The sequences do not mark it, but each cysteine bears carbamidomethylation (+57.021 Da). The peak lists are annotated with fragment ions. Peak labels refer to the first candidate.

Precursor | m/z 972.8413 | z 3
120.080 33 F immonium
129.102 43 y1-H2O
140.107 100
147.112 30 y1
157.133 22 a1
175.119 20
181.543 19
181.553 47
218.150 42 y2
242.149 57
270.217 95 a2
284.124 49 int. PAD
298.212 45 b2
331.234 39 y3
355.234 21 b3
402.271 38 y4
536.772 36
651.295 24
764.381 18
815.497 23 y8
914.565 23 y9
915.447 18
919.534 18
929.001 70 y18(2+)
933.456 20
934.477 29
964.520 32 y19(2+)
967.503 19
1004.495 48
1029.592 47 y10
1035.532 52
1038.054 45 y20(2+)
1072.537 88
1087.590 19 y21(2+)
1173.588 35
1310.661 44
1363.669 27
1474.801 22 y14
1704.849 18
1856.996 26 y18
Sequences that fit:
- K[Propionyl]LGNNCVFAPADVTSEKDVQTALALAK	high
Error: -1.4 ppm
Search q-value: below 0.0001
Residues whose order the peaks leave open: K1-L2, N4-C6, P10-V13, T14-K17, Q20-L23

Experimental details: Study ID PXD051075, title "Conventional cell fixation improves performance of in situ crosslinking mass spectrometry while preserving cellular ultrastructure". The study covers Escherichia coli and Homo sapiens. Conditions of this sample: strain: A549; material: cells; treatment: 4% formaldehyde fixation; dose: 1 mM labeling reagent; time: 30 min labeling; medium: Ham's F-12K with 10% FBS. Protease: trypsin. Instrument = Orbitrap Eclipse; fragmentation = HCD.